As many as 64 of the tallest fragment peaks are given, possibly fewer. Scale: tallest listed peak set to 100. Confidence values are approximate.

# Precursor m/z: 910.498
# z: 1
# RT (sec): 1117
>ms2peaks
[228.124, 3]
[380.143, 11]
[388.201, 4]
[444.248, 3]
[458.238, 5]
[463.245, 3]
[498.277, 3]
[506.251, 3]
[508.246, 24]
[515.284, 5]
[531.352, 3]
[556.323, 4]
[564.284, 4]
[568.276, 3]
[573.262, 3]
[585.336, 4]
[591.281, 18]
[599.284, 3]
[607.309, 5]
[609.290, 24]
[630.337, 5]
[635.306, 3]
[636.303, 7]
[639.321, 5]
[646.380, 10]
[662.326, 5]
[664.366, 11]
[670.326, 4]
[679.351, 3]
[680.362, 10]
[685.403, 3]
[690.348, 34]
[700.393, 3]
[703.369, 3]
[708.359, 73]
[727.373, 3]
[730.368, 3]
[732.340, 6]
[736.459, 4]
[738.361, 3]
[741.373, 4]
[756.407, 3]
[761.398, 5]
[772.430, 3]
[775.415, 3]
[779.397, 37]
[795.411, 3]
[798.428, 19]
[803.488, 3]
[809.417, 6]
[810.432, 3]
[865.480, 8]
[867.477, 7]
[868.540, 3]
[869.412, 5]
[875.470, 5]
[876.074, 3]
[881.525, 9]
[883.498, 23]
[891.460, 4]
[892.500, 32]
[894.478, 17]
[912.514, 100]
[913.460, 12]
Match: TYDKTVAL (confidence 99%)
Chemical formula: C41H67N9O14
Monoisotopic mass: 909.4807 Da
Share of listed intensity explained: 38%
Bonds covered: 6 of 7
Protein match: 26S proteasome non-ATPase regulatory subunit 6 (PSMD6, Q15008)
Protein positions: 127-134
Species: Homo sapiens
Neutral mass: 909.491 Da
Identified fragments:
- 708.359: b6+
- 779.397: b7+
- 690.348: b6-H2O+
- 508.246: b4+
- 609.290: b5+
- 591.281: b5-H2O+
- 380.143: b3+
- 680.362: a6+
- 646.380: y6+
- 444.248: int DKTV
- 531.352: y5+

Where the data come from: Material from Homo sapiens was analysed. Sample details: material: pancreatic islets; clinical group: non-diabetic donor; treatment: none (untreated); extract: HLA class I-bound peptides (W6/32 immunoprecipitation). Sample preparation did not include digestion with a protease. Tandem mass spectra were obtained on timsTOF SCP.